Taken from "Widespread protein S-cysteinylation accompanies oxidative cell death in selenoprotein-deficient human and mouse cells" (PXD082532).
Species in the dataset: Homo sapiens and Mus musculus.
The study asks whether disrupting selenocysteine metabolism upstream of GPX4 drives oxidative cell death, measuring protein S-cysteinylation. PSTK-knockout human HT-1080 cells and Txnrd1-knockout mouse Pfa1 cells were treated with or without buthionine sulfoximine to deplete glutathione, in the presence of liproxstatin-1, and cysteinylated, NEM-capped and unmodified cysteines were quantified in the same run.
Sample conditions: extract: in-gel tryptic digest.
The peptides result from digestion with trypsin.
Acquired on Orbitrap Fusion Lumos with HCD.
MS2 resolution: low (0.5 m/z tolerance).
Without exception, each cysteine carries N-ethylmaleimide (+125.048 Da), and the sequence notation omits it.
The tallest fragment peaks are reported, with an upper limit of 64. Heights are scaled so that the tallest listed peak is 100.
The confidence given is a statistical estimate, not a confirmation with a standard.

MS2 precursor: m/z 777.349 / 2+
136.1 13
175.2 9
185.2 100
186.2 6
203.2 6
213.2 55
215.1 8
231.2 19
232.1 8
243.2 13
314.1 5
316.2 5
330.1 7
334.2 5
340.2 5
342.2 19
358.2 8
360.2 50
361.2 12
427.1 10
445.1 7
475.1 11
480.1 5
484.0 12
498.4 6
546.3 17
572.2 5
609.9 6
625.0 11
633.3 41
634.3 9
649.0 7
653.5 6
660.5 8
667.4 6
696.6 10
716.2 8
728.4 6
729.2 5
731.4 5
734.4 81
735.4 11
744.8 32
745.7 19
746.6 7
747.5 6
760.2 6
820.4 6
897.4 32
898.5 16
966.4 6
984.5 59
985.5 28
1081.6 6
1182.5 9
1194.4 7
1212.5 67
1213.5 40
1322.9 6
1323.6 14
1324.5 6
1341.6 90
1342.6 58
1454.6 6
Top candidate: VIECSYTSADGQR - 0.99
Molecular formula: C64H100N18O25S
Calculated monoisotopic mass: 1552.6828 Da
Intensity explained: 74%
Source protein: 7-dehydrocholesterol reductase (DHCR7, Q9UBM7)
Species: Homo sapiens
Precursor neutral mass: 1552.683 Da
Order taken from the database: G11-Q12
Fragment matches: y1+ = 175.2, y3+ = 360.2, y4+ = 475.1, y5+ = 546.3, y6+ = 633.3, y7+ = 734.4, y8+ = 897.4, y9+ = 984.5, y10+ = 1212.5, y11+ = 1341.6, y12+ = 1454.6, b2+ = 213.2, b3+ = 342.2, b6+ = 820.4, y9-H2O+ = 966.4, y9-H2O++ = 484.0, y11-H2O+ = 1323.6, a2+ = 185.2, a3+ = 314.1, imm. Y = 136.1, y3+ M+1 = 361.2, y6+ M+1 = 634.3, y7+ M+1 = 735.4, y8+ M+1 = 898.5, y9+ M+1 = 985.5, y10+ M+1 = 1213.5, y11+ M+1 = 1342.6